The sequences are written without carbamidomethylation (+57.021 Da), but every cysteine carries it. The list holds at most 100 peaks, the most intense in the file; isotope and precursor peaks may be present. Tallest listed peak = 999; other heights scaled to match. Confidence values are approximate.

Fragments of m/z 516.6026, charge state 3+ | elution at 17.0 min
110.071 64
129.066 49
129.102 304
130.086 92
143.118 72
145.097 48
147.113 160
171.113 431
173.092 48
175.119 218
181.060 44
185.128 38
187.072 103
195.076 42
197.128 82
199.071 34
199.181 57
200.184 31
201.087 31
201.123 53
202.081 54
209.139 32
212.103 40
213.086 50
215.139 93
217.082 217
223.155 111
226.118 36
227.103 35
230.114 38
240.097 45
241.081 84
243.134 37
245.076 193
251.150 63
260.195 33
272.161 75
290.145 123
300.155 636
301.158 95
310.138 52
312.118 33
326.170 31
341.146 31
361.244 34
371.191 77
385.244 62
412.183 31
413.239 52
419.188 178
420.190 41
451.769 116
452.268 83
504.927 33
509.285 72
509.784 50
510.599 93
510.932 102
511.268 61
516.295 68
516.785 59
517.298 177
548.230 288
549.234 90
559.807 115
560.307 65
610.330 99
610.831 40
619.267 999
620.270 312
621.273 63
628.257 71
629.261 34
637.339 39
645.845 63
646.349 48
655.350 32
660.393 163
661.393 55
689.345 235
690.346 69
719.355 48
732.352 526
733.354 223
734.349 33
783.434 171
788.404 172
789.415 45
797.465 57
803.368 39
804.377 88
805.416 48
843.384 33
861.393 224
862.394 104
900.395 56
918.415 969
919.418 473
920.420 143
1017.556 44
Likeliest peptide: QEATTN[Deamidated]NKGEITLK [strong, 90%]; alternatively QEATTNN[Deamidated]KGEITLK [very weak, 5%]
Positional isomers that this scan does not fully resolve.
Mods: deamidation on N6
Chemical formula: C64H110N18O26
Calculated mass: 1546.7839 Da
Precursor mass error: +1.4 ppm
Bond coverage: 9 of 13
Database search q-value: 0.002
Annotated peaks for the first candidate: [(129.102, "y1-H2O"), (130.086, "y1-NH3"), (147.113, "y1"), (230.114, "a2"), (240.097, "b2-H2O"), (241.081, "b2-NH3"), (260.195, "y2"), (312.118, "b3-NH3"), (361.244, "y3"), (412.183, "b4-H2O"), (451.769, "y8^2"), (452.268, "y8^2 iso1"), (509.285, "y9^2"), (509.784, "y9^2 iso1"), (510.599, "parent-H2O^3"), (510.932, "parent-NH3^3"), (511.268, "parent-NH3^3 iso1"), (559.807, "y10^2"), (560.307, "y10^2 iso1"), (610.330, "y11^2"), (610.831, "y11^2 iso1"), (628.257, "b6-H2O"), (629.261, "b6-H2O iso1"), (637.339, "y12-NH3^2"), (645.845, "y12^2"), (646.349, "y12^2 iso1"), (660.393, "y6"), (661.393, "y6 iso1"), (1017.556, "y9")]

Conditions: Salivary glands of four mature females per species dissected, sonicated in extraction buffer, centrifuged; reduced, alkylated, 2D Clean-Up Kit, in-solution trypsin digestion; nanoLC-ESI Q Exactive Plus, positive mode. Sample conditions: material: salivary glands (mature females); extract: soluble protein, trypsin digest. Digestion protease: trypsin. Tandem mass spectra were obtained on Q Exactive Plus.